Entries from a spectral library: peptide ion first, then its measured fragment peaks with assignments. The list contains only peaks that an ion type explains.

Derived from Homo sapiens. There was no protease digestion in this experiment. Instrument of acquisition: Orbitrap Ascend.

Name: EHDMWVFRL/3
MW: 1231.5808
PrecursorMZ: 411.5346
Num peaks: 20
110.071 29 imm H
120.081 114 imm F
159.092 395 imm W
249.098 117 b2-H2O
253.093 24 int. HD
267.109 132 b2
288.204 47 y2
304.177 35 int. FR
341.127 32 b5-H2O(2+)
364.125 361 b3-H2O
382.136 367 b3
418.245 31 y3-NH3
435.272 999 y3
485.182 36 a4
495.165 70 b4-H2O
513.176 200 b4
534.340 591 y4
671.262 73 a5
699.257 182 b5
720.419 66 y5
Assignment confidence: 99%